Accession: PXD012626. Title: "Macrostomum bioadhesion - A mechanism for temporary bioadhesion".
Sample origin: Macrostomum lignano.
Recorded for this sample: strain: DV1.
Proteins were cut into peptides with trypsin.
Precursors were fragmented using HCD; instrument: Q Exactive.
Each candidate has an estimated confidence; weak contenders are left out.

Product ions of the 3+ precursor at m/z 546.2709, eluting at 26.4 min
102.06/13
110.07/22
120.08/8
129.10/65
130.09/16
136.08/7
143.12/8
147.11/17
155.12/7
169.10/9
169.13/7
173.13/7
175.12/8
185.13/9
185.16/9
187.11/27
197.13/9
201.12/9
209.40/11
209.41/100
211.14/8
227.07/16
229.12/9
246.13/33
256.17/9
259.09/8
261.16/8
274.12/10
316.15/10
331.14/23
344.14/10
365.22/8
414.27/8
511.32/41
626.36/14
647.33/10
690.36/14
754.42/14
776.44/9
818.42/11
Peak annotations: 147.11 y1 | 414.27 y4 | 511.32 y5 | 256.17 y5++ | 776.44 y8 | 647.33 y12++ | 344.14 b3 | 129.10 y1-H2O | 130.09 y1-NH3 | 227.07 b2-H2O | 102.06 a1 | 316.15 a3 | 365.22 int. PPAV | 110.07 Imm-H
Sequence: [Acetyl]-SDVEEMKAGHPPAVK
Chance of being right: 90%
Formula: C70H113N19O24S
Calculated mass: 1635.7927 Da
Precursor error: -1.1 ppm
Share of listed intensity explained: 40%
Backbone bonds with an ion: 5 of 14
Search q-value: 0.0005
Source protein: Death-associated protein 1 (A0A1I8HH18)
Position in protein: 2-16
Organism: Macrostomum lignano
Stretches of unproven order: S1-V3, E4-K7, A8-H10, P12-V14